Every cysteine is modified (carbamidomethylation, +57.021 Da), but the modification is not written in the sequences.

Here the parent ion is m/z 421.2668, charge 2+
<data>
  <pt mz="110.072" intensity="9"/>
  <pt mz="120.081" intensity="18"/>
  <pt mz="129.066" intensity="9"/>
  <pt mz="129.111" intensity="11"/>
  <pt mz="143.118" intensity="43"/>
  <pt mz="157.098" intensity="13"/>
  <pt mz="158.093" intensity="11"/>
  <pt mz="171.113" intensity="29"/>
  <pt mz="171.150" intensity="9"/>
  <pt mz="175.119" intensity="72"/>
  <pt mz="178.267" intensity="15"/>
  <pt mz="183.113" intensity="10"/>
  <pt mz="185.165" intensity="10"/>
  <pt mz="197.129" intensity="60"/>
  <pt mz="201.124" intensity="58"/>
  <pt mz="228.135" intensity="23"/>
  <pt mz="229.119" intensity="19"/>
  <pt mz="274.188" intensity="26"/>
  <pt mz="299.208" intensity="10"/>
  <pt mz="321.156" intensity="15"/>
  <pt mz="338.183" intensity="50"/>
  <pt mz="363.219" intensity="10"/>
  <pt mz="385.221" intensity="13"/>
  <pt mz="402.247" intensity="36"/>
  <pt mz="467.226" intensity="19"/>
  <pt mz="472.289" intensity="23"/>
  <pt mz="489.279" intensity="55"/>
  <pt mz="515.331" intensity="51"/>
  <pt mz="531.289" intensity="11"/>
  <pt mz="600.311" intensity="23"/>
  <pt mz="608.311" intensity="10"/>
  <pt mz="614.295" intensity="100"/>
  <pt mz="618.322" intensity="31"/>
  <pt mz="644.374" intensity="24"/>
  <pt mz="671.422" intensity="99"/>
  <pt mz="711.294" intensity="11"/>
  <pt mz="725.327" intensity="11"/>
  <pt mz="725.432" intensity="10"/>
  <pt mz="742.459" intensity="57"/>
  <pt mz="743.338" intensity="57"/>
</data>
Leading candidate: VAGVILNR
ID confidence: 99%
Modified residues: none
Molecular formula: C37H68N12O10
Calculated mass: 840.5181 Da
Matched intensity: 39%
Backbone bonds with an ion: 6 of 7
Protein's organism: Rhizobium etli
Neutral mass: 840.519 Da
Order not fixed by the main ion series: L6-N7
Assignments: a2 at 143.12, y1-17 at 158.09, b2 at 171.11, y1 at 175.12, b3 at 228.14, y7-17^2+ at 363.22, y3-17 at 385.22, y3 at 402.25, y4 at 515.33, y6 at 671.42, y7-17 at 725.43, y7 at 742.46

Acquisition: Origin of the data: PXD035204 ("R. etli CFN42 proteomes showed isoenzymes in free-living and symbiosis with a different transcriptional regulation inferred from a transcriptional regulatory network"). Organism: Rhizobium etli CFN 42. Experimental condition: strain: CFN42; material: free-living cells; setting: free-living culture; time: 6 h growth; medium: minimal medium with ammonium chloride and succinate. Digestion: trypsin. Acquired on LTQ with HCD.